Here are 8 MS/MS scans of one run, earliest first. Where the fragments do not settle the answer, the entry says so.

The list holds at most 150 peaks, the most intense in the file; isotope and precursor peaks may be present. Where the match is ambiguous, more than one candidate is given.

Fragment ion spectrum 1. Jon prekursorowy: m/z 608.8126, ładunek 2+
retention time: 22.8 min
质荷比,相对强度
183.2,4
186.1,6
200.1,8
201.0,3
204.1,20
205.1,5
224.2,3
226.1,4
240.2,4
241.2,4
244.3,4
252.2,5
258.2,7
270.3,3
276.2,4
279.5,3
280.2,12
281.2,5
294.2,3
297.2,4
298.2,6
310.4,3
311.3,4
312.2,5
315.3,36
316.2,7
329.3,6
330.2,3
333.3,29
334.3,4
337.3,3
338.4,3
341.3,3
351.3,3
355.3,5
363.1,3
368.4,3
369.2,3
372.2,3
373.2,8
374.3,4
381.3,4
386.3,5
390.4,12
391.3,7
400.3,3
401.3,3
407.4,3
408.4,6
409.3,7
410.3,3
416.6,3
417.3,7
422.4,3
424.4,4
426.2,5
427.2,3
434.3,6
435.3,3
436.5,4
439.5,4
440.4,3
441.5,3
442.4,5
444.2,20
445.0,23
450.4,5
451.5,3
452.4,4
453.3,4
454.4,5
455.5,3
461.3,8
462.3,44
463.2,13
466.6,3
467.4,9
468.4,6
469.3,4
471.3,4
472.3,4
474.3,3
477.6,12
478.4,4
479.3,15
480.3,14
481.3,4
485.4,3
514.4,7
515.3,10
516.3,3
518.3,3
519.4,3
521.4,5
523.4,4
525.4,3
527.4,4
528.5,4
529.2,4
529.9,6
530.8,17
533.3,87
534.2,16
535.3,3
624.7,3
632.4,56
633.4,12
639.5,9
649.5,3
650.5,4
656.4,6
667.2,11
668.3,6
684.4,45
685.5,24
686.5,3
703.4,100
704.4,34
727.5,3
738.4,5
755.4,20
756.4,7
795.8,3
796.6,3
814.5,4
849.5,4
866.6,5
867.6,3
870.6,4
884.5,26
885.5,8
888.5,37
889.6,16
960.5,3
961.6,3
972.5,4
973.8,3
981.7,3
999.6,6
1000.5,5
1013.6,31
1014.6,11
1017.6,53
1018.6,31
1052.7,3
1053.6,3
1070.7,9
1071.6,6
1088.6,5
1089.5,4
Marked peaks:
204.1 → y2 +GK
333.3 → y3 +E
462.3 → y4 +E
533.3 → y5 +A
632.4 → y6 +V
703.4 → y7 +A
888.5 → y8 +K[Carbamidomethyl]
445.0 → y8++
1017.6 → y9 +E
200.1 → b2 +AQ
329.3 → b3 +E
684.4 → b6 +K[Carbamidomethyl]AV
755.4 → b7 +A
884.5 → b8 +E
1013.6 → b9 +E
1070.7 → b10 +G
315.3 → y3-H2O
444.2 → y4-H2O
515.3 → y5-H2O
999.6 → y9-H2O
183.2 → b2-NH3
312.2 → b3-NH3
738.4 → b7-NH3
463.2 → y4 isotope
534.2 → y5 isotope
633.4 → y6 isotope
685.5 → b6 isotope
704.4 → y7 isotope
756.4 → b7 isotope
885.5 → b8 isotope
889.6 → y8 isotope
1014.6 → b9 isotope
1018.6 → y9 isotope
1071.6 → b10 isotope
Peptide candidates:
1. AQEK[Carbamidomethyl]AVAEEGK	moderate, 75%

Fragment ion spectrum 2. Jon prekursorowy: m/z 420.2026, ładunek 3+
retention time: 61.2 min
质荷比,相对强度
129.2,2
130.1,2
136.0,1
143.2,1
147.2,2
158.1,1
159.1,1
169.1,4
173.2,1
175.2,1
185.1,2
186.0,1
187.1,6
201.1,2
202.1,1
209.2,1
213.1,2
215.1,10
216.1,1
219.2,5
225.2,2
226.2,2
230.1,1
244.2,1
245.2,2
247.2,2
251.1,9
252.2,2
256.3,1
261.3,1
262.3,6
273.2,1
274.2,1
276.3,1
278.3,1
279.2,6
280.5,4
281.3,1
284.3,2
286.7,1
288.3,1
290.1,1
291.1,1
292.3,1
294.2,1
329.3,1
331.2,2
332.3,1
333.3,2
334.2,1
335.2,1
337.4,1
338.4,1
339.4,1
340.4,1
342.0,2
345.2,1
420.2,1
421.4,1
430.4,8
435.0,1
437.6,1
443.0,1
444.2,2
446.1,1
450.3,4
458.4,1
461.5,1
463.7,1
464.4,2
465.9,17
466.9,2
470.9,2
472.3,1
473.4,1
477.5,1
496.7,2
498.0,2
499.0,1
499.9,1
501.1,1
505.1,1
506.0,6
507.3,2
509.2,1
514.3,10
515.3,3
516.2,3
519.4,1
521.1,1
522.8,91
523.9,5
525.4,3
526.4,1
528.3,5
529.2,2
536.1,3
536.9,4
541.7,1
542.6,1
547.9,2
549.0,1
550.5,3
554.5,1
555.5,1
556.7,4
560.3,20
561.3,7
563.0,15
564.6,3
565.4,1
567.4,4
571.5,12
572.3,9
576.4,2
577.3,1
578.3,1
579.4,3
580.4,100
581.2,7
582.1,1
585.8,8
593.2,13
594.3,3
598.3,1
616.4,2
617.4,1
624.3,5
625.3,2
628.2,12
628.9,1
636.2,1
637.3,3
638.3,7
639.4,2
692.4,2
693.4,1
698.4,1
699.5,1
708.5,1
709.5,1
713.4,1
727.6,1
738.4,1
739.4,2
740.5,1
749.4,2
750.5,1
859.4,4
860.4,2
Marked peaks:
147.2 → y1 +K
430.4 → y4 +VLA
567.4 → y5 +H
522.8 → y9++
580.4 → y10++ +D
215.1 → b2 +VD
571.5 → y10-H2O++
187.1 → a2
Peptide candidates:
1. VDN[Deamidated]AC[Carbamidomethyl]MHVLAK	low, 60%

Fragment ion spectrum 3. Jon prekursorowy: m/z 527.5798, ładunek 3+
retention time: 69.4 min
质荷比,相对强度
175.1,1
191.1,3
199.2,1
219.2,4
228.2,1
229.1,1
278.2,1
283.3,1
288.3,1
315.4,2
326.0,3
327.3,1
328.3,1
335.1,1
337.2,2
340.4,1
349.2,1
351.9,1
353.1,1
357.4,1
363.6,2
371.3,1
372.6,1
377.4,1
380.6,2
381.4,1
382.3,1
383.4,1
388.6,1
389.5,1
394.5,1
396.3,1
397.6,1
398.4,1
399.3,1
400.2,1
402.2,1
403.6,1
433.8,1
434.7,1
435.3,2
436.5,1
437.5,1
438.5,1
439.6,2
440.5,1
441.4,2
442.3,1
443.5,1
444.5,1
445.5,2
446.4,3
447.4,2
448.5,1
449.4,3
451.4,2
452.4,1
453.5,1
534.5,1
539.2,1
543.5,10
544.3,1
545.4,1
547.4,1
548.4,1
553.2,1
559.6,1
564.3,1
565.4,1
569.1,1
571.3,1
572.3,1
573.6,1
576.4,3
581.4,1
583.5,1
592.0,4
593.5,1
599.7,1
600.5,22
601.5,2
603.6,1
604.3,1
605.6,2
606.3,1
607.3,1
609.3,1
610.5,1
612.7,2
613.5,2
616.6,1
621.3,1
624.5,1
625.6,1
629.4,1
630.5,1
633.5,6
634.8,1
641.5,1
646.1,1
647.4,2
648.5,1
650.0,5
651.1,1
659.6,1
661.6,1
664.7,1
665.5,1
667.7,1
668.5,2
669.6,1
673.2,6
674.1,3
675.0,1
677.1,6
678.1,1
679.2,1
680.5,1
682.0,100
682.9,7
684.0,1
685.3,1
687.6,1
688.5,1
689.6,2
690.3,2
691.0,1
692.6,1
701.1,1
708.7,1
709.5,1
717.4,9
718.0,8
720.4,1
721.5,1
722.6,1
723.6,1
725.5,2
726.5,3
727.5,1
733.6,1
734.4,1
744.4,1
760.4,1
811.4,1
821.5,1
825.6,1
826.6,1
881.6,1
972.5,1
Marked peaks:
543.5 → y9++
600.5 → y10++ +N
682.0 → y11++ +Y
717.4 → y12++ +A
219.2 → b2 +FA
647.4 → b11++
191.1 → a2
Peptide candidates:
1. FAYNINNN[Deamidated]GHM[Oxidation]LR	high, 90%
2. FAYNINN[Deamidated]NGHM[Oxidation]LR	very low, 5%
The fragments leave the site open.
PTMs: deamidation on N8 and oxidation on M11 | Order taken from the database: I5-M11, L12-R13

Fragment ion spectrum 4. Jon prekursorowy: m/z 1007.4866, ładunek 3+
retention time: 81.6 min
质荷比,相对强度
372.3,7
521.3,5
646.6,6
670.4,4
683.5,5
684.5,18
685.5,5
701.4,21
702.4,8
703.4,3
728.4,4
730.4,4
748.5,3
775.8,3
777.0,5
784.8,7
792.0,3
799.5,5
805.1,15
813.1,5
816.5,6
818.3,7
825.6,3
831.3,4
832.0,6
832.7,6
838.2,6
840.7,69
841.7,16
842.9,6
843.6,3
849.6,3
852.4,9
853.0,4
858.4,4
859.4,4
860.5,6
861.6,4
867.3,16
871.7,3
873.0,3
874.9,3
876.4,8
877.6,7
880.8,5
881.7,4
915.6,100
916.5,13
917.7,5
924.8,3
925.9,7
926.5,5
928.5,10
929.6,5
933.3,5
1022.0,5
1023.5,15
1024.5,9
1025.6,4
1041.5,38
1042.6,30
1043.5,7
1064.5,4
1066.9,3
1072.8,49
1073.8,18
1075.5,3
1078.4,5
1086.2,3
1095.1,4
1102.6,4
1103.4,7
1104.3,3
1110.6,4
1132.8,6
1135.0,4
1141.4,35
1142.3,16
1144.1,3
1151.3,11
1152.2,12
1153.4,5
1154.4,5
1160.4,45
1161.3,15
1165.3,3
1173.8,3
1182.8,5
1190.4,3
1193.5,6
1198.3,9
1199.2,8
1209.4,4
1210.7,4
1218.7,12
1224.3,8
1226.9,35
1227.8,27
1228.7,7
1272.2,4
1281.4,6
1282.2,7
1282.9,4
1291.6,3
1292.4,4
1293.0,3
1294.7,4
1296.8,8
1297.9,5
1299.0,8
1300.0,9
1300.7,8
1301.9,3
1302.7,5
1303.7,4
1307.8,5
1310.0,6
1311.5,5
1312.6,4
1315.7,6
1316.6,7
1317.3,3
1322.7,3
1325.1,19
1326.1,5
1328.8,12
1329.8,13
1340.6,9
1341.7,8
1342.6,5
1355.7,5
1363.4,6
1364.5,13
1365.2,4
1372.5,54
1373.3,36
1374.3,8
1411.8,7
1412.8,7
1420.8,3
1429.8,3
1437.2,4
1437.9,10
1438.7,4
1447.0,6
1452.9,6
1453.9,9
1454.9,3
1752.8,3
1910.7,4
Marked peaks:
372.3 → y3 +PQK
701.4 → y6 +QNS
816.5 → y7 +D
1041.5 → y9 +PQ
1355.7 → y12 +NSL
805.1 → y14++ +RP
840.7 → y15++ +A
1072.8 → y19++
1141.4 → y20++ +H
1198.3 → y21++ +N
1226.9 → y22++ +G
1300.0 → y23++ +F
867.3 → y23+++
1328.8 → y24++ +G
1372.5 → y25++ +S
915.6 → y25+++
876.4 → b8
1023.5 → b9 +F
1110.6 → b10 +S
1340.6 → b12 +TE
1411.8 → b13 +A
1160.4 → b21++
1224.3 → b22++ +Q
684.5 → y6-NH3
926.5 → y8-H2O
1151.3 → b21-H2O++
1364.5 → b25-H2O++ or b25-NH3++
685.5 → y6-NH3 isotope
702.4 → y6 isotope
1024.5 → b9 isotope
1042.6 → y9 isotope
1341.7 → b12 isotope
1412.8 → b13 isotope
Peptide candidates:
1. YLSGFGNHFSTEARPNSLPQDQNSPQK at M+1	low, 45%
2. YLSGFGNHFSTEARPN[Deamidated]SLPQDQNSPQK	very low, 30%
3. YLSGFGN[Deamidated]HFSTEARPNSLPQDQNSPQK	very low, 10%

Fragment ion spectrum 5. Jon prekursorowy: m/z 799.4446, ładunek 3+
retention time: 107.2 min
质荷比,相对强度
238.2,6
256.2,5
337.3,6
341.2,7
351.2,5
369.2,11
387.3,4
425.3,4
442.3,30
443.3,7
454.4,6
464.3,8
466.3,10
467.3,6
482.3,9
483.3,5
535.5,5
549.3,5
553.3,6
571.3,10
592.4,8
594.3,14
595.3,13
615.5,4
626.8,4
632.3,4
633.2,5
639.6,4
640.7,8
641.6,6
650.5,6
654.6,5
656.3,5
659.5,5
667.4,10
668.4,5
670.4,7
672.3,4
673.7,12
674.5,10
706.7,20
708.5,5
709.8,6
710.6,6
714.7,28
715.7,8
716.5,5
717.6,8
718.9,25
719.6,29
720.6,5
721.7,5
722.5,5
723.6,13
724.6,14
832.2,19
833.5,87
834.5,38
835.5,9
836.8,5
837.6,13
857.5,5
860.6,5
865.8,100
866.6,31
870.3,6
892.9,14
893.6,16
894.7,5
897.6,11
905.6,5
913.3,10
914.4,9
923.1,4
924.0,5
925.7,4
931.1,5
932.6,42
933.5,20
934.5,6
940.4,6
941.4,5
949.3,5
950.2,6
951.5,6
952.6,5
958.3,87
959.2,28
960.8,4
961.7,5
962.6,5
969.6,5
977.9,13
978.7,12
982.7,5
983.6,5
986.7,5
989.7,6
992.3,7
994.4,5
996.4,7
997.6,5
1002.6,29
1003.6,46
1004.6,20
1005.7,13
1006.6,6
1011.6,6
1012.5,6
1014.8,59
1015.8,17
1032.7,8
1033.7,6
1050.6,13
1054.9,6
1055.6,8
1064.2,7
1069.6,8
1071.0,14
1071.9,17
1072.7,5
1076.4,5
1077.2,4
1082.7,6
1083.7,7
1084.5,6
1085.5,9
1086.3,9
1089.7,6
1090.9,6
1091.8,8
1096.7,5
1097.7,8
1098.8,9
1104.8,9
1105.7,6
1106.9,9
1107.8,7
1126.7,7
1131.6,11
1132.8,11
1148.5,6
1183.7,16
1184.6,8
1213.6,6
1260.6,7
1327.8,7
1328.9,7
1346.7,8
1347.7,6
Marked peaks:
442.3 → y4
571.3 → y5 +E
833.5 → y7 +VY
932.6 → y8 +V
1069.6 → y9 +H
1126.7 → y10 +G
1183.7 → y11 +G
592.4 → y11++
1346.7 → y12 +Y
673.7 → y12++
723.6 → y13++ +V
865.8 → y16++ +GLN
958.3 → y17++ +K[Carbamidomethyl]
1014.8 → y18++ +L
1071.0 → y19++ +L
1106.9 → y20++ +A
256.2 → b3 +SPA
369.2 → b4 +L
482.3 → b5 +L
667.4 → b6 +K[Carbamidomethyl]
837.6 → b8 +GL
1050.6 → b10 +NV
1327.8 → b13 +YGG
832.2 → b16++ +HVV
425.3 → y4-NH3
553.3 → y5-H2O
1097.7 → y20-H2O++
238.2 → b3-H2O
351.2 → b4-H2O
464.3 → b5-H2O
1032.7 → b10-H2O
443.3 → y4 isotope
668.4 → b6 isotope
834.5 → y7 isotope
933.5 → y8 isotope
1184.6 → y11 isotope
1328.9 → b13 isotope
1347.7 → y12 isotope
Peptide candidates:
1. SPALLK[Carbamidomethyl]GLNVYGGHVVYEPVAR	moderate, 75%

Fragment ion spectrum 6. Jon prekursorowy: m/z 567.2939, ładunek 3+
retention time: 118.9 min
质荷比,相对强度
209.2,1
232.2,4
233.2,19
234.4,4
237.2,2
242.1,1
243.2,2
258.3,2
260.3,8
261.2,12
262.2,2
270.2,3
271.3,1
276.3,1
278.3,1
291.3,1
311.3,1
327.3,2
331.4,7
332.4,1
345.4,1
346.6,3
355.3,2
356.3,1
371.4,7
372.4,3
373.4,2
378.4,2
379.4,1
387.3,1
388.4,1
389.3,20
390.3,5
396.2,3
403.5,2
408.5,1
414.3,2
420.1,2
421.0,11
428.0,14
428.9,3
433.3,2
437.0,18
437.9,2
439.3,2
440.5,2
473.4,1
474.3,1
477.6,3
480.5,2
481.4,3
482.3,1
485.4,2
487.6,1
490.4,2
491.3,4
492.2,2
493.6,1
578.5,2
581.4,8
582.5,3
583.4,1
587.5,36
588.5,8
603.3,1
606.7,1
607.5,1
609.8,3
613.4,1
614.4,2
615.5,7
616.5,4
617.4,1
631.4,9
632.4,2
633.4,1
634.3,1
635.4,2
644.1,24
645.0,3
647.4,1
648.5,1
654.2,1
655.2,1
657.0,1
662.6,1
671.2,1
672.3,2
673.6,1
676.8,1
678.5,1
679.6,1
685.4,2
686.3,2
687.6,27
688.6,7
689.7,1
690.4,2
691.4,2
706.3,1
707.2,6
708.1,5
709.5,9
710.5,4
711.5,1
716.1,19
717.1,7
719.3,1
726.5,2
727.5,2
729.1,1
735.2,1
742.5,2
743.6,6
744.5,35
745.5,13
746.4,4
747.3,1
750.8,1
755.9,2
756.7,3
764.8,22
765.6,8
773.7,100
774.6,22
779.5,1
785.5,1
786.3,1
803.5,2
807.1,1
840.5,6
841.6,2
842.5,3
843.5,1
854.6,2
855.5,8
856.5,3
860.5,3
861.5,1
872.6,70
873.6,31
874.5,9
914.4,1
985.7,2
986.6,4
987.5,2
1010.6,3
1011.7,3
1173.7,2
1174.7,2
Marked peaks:
232.2 → y2 +GR
331.4 → y3 +V
581.4 → y5 +LH
709.5 → y6 +Q
840.5 → y7 +M
421.0 → y7++
1010.6 → y9 +GL
1173.7 → y10 +Y
587.5 → y10++
644.1 → y11++ +L
687.6 → y12++ +S
716.1 → y13++ +G
773.7 → y14++ +N[Deamidated]
270.2 → b3 +GPN[Deamidated]
327.3 → b4 +G
414.3 → b5 +S
690.4 → b7 +LY
860.5 → b9 +GL
685.4 → b13++
396.2 → b5-H2O
672.3 → b7-H2O
764.8 → y14-H2O++ or y14-NH3++
582.5 → y5 isotope
710.5 → y6 isotope
841.6 → y7 isotope
861.5 → b9 isotope
1174.7 → y10 isotope
Peptide candidates:
1. GPN[Deamidated]GSLYGLMQLHVGR	very high, 98%
PTMs: deamidation on N3 | Order taken from the database: G1-P2, G8-L9, L12-H13, G15-R16

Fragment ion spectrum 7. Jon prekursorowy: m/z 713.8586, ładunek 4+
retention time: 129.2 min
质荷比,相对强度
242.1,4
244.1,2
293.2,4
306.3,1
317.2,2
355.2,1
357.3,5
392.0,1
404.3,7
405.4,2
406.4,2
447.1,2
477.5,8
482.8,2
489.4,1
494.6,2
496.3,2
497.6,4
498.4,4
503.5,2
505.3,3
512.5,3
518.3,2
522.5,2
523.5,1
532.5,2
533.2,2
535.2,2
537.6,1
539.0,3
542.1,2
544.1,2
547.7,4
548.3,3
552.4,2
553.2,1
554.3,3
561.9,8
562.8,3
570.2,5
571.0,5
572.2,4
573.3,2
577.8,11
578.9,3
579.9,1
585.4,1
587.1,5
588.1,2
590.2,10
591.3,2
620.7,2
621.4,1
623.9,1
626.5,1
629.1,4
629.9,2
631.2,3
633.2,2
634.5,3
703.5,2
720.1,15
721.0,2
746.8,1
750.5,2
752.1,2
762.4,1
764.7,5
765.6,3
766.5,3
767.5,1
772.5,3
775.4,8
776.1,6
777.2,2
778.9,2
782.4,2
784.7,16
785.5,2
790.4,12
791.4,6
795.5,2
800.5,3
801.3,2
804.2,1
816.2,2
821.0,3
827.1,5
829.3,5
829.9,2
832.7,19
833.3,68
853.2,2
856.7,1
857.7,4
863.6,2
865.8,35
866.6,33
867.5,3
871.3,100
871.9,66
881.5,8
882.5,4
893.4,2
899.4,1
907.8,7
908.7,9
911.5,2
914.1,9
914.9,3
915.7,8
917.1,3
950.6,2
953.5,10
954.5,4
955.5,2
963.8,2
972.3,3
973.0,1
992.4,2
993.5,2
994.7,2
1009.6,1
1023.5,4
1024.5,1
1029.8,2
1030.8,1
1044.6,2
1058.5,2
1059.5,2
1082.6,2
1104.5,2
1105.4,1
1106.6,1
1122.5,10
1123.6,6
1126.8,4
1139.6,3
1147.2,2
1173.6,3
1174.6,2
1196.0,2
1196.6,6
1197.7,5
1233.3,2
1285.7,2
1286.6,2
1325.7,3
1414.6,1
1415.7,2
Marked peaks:
404.3 → y4
590.2 → y5 +K[Carboxymethyl]
790.4 → y7 +SL
953.5 → y8 +Y
1139.6 → y10 +GE
1196.6 → y11 +G
1325.7 → y12 +E
720.1 → y13++ +L
784.7 → y14++ +E
865.8 → y15++ +Y
577.8 → y15+++
832.7 → y22+++
871.3 → y23+++ +D
914.1 → y24+++ +Q
242.1 → b2 +LQ
795.5 → b7
1023.5 → b9 +DL
1122.5 → b10 +V
561.9 → b10++
1285.7 → b11 +Y
775.4 → y14-H2O++
405.4 → y4 isotope
591.3 → y5 isotope
791.4 → y7 isotope
954.5 → y8 isotope
1024.5 → b9 isotope
1123.6 → b10 isotope
1197.7 → y11 isotope
1286.6 → b11 isotope
Peptide candidates:
1. LQDPFGHDLVYELEGGEYSLK[Carboxymethyl]SLGK	moderate, 70%

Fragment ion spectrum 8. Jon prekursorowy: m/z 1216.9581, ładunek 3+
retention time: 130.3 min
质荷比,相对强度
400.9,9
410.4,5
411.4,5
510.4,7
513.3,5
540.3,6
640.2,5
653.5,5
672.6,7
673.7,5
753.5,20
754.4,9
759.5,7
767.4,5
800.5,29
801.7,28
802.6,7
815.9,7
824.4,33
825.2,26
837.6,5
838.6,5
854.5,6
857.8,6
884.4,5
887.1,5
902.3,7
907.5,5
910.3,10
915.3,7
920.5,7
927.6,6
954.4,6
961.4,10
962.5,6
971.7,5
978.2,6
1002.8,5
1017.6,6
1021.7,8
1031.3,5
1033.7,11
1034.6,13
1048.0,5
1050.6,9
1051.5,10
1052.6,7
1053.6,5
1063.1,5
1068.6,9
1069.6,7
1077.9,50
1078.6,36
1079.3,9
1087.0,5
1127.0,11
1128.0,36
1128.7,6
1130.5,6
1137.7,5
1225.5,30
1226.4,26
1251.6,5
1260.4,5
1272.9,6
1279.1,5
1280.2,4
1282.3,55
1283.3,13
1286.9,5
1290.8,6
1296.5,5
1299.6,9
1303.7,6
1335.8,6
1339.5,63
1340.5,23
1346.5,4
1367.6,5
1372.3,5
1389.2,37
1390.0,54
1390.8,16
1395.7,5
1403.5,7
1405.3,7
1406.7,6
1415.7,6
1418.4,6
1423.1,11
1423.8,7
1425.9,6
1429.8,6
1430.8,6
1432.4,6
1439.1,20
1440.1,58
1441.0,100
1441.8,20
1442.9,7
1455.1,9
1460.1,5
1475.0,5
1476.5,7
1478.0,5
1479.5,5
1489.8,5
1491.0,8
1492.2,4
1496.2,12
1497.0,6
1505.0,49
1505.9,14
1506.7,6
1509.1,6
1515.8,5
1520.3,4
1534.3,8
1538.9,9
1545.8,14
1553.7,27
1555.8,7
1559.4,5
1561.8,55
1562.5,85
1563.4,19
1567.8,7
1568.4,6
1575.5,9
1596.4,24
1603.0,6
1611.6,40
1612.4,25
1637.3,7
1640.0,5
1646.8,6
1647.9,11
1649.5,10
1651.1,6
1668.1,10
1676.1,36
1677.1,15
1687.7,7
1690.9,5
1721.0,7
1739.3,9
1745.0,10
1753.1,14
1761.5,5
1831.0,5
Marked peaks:
800.5 → y6
400.9 → y6++
1647.9 → y13
824.4 → y13++
961.4 → y16++ +TGD
1034.6 → y17++ +F
1077.9 → y18++ +S
1128.0 → y19++ +V
1225.5 → y21++ +PV
1282.3 → y22++ +I
1339.5 → y23++ +N
1390.0 → y24++ +T
1440.1 → y25++ +T
1505.0 → y26++ +E
1561.8 → y27++ +N
1611.6 → y28++ +V
1676.1 → y29++ +E
1395.7 → b13
Peptide candidates:
1. QGLEVNETTNIPVVSFTGDTQ[Deamidated]IEFLDSRPWVR	moderate, 70%

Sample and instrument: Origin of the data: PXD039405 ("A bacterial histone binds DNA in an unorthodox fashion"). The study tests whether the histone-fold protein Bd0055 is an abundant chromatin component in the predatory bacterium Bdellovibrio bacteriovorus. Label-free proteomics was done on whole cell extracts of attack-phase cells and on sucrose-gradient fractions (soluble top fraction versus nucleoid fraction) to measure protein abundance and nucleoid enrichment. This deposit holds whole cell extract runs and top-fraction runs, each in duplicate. Sample conditions: organism: Bdellovibrio bacteriovorus; material: cells; extract: sucrose gradient top fraction (soluble cytosolic proteins); method: LTQ Orbitrap Velos, CID, 120 min stepped gradient. The proteins underwent trypsin digestion. Fragmentation by CID. MS2 resolution: low (0.5 m/z tolerance).